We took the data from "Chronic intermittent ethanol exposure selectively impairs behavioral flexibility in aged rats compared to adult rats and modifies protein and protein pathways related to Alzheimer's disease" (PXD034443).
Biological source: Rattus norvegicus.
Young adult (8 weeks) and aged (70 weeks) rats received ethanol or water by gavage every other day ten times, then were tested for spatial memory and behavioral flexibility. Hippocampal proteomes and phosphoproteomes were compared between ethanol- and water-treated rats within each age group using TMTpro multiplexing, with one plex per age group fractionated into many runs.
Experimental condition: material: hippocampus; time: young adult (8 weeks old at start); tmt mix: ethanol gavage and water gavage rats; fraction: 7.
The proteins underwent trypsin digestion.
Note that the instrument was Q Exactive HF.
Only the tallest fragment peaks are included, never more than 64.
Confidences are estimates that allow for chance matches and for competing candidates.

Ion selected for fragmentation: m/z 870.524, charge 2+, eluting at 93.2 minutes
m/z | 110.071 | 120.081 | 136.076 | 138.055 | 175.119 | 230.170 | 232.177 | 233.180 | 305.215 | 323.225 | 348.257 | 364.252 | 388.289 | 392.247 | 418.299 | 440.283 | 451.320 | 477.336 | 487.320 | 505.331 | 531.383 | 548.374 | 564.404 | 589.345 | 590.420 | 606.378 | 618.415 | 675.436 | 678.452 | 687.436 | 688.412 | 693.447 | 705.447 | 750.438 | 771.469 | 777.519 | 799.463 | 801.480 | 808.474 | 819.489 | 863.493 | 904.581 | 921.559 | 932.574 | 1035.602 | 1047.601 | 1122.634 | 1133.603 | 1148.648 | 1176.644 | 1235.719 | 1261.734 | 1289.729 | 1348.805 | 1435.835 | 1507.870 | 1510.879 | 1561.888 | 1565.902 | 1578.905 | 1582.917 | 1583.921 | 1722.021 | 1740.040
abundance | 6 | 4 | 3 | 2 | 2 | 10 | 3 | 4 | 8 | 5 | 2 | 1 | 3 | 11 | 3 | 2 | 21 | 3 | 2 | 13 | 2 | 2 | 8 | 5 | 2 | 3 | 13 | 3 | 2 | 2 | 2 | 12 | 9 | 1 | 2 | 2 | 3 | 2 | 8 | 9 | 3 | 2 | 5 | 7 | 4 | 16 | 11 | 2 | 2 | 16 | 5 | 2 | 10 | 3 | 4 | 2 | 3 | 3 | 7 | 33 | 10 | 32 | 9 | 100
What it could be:
#1 (tmtpro)-SLLSNLDEIK(tmtpro)	99%
Modifications: a TMTpro tag on the N-terminus and a TMTpro tag on K10
Chemical formula: C65[13C]14H136N14[15N]4O24
Monoisotopic mass: 1739.0326 Da
Matched intensity: 63%
Bond coverage: 9 of 9
Source protein: Programmed cell death 6-interacting protein (Pdcd6ip, Q9QZA2)
Protein positions: 559-568
Residues the ladder does not order: none
Fragment matches: 451.320 (y1 +K(tmtpro)), 564.404 (y2 +I), 693.447 (y3 +E), 808.474 (y4 +D), 921.559 (y5 +L), 1035.602 (y6 +N), 1122.634 (y7 +S), 1235.719 (y8 +L), 1348.805 (y9 +L), 392.247 (b1 +(tmtpro)-S), 505.331 (b2 +L), 618.415 (b3 +L), 705.447 (b4 +S), 819.489 (b5 +N), 932.574 (b6 +L), 1047.601 (b7 +D), 1176.644 (b8 +E), 1289.729 (b9 +I), 675.436 (y3-H2O), 487.320 (b2-H2O), 687.436 (b4-H2O), 801.480 (b5-H2O), 364.252 (a1), 477.336 (a2), 590.420 (a3), 904.581 (a6), 1148.648 (a8), 1261.734 (a9), 1740.040 (parent), 305.215 (whole tag)